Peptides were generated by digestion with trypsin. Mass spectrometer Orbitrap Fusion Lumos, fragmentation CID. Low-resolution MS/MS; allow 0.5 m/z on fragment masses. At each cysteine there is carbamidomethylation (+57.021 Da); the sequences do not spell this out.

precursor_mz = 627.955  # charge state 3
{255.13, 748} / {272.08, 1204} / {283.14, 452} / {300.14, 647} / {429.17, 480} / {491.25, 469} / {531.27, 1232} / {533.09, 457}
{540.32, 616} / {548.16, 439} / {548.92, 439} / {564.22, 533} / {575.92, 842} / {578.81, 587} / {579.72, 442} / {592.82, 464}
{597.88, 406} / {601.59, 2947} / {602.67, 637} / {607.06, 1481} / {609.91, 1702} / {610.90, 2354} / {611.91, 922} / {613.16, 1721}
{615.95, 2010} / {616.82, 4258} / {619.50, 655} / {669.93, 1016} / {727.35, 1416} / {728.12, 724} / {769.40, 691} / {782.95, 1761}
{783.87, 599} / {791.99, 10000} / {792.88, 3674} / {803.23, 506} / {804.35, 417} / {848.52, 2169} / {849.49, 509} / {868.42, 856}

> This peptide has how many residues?
15 residues.

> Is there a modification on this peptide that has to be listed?
Modifications to report: none.

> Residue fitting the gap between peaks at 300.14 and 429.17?
gap=129.03; residue=glutamate (E); residue mass=129.04

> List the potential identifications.
WLEDNQDVDAEEYKK, 0.99

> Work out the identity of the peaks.
y13^2 791.99, y14^2 848.52, y13-H2O^2 782.95, y10^2 613.16, y12^2 727.35, a2 272.08, y11^2 669.93, b14^2 868.42, b6-NH3 769.40, b2 300.14, b3 429.17, y8^2 491.25, y9^2 548.92

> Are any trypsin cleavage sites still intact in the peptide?
1 (after K14).